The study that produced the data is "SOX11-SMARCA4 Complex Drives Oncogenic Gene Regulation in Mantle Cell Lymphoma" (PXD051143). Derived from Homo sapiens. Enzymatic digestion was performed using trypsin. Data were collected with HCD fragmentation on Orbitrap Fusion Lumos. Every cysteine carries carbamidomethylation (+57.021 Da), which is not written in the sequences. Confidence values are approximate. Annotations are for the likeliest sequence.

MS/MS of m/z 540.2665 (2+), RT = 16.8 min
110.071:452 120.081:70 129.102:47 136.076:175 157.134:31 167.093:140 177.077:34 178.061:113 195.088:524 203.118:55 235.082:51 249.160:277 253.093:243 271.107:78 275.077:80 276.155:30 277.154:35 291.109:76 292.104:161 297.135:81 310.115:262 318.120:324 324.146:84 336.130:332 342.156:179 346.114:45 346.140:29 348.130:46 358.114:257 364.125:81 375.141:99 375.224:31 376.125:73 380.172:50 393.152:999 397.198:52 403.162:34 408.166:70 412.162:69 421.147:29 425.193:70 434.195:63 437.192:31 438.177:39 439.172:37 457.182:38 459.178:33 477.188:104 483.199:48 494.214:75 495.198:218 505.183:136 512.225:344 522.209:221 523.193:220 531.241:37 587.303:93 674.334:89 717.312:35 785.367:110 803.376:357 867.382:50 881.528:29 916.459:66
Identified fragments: 803.38 (y7) | 249.16 (a2) | 136.08 (immonium Y) | 785.37 (y7-18) | 587.30 (y5) | 674.33 (y6) | 916.46 (y8) | 129.10 (y1-18) | 277.15 (b2) | 375.22 (y3) | 276.16 (y2)
Candidate peptides: {"YIESPDVEK": "90%"}
Calculated mass: 1078.5183 Da | Mass error: +0.2 ppm | Matched intensity: 16% | Cleavages seen: 6 of 8 | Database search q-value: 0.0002 | Protein: Transcription initiation factor TFIID subunit 7 (TAF7, Q15545) | Species: Homo sapiens | Measured neutral mass: 1078.518 Da | Order taken from the database: P5-D6, E8-K9